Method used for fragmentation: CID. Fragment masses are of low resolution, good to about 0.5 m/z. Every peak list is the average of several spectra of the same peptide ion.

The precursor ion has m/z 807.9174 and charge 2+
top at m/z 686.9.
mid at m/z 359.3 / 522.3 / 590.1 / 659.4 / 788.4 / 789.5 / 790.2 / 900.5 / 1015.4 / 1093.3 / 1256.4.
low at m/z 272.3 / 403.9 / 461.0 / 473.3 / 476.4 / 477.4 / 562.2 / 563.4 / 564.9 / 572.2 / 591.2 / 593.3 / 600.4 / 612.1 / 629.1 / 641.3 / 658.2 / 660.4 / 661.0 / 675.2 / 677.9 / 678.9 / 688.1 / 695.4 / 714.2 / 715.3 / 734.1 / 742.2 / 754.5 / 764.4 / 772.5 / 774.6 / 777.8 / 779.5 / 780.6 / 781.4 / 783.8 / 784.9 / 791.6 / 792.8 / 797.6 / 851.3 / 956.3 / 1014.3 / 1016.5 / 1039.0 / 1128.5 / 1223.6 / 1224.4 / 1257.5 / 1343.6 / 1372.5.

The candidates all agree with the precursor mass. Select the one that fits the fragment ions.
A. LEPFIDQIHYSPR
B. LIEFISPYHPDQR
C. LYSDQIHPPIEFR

Pick A, LEPFIDQIHYSPR.

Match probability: 99%
Assignments:
  686.9 y11^2
  1256.4 b10
  659.4 y5
  1015.4 y8
  522.3 y4
  359.3 y3
  900.5 y7
  572.2 a5
  772.5 y6
  1372.5 y11
  956.3 b8
  1128.5 y9
  1343.6 b11
  600.4 b5
  660.4 y5 M+1
  1016.5 y8 M+1